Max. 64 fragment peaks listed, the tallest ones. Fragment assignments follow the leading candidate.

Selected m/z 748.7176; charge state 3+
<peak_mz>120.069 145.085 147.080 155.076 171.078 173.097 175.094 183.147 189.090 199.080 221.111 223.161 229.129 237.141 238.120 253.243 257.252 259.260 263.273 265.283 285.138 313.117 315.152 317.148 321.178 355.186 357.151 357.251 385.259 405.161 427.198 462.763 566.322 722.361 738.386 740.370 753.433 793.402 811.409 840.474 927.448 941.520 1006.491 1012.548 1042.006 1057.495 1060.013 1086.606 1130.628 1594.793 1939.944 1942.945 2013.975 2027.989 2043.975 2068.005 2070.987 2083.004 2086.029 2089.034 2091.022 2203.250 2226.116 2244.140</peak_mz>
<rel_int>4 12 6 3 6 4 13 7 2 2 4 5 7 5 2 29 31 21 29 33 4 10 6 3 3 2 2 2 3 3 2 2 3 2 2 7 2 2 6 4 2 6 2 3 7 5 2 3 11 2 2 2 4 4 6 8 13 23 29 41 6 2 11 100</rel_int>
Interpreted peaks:
  385.259 y3
  1130.628 y10
  740.370 b5
  811.409 b6
  753.433 y6-NH3
  840.474 y7-NH3
  941.520 y8-NH3
  1012.548 y9-NH3
  722.361 b5-H2O
  793.402 b6-H2O
  1939.944 b17-NH3
  2244.140 prec
First choice: [TMTpro]-SSSSSATSDTATSTQRPLR
Confidence: low
Measured neutral mass: 2243.131 Da

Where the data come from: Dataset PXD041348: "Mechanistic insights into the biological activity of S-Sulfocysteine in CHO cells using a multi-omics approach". Organism(s): Cricetulus griseus. Experimental condition: run type: fraction series; strain: CHO-K1 GS; material: cells; extract: tryptic peptides, high pH reversed-phase fraction; fraction: fraction 2. enzyme=trypsin. The instrument used was timsTOF Pro.